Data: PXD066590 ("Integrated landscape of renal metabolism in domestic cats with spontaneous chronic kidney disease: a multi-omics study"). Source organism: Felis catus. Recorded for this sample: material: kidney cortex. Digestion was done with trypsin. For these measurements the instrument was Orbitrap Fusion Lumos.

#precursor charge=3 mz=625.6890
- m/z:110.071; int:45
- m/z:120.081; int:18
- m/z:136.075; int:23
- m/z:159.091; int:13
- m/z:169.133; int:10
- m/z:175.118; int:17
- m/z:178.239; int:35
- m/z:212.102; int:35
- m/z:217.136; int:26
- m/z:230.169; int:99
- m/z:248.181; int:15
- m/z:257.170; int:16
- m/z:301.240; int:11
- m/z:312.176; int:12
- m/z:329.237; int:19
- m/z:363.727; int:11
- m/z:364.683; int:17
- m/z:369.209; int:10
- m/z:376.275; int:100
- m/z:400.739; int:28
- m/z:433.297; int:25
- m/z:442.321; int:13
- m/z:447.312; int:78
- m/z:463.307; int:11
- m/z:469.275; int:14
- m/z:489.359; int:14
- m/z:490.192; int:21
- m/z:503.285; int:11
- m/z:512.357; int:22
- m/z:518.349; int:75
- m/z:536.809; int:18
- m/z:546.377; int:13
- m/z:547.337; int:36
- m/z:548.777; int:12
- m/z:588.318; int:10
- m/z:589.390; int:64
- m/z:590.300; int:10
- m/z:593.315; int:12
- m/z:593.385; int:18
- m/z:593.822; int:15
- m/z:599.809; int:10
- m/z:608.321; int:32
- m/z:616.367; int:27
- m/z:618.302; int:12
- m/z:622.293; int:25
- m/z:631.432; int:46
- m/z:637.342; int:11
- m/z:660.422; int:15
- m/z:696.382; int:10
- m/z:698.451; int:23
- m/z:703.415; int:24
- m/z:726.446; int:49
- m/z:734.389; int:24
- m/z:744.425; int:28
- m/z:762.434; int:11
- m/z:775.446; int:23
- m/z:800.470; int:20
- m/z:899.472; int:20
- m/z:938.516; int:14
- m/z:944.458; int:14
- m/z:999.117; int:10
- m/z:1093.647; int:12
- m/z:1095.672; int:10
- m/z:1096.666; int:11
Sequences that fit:
1. [TMT6plex]-VLFHPNYDINGK[TMT6plex]	99%
Precursor mass error: -0.2 ppm
Share of listed intensity explained: 43%
Protein's organism: Felis catus
Measured neutral mass: 1874.045 Da
Matched peaks: 376.275 [y1] | 230.169 [tag ion] | 589.390 [b3] | 726.446 [b4] | 110.071 [Imm-H] | 547.337 [y3] | 608.321 [b8^2+] | 433.297 [y2] | 775.446 [y5] | 698.451 [a4] | 136.075 [Imm-Y] | 490.192 [int. PNYD] | 329.237 [b1] | 120.081 [Imm-F] | 660.422 [y4] | 938.516 [y6] | 469.275 [b6^2+] | 442.321 [b2] | 363.727 [b4^2+] | 301.240 [a1] | 599.809 [b8-NH3^2+]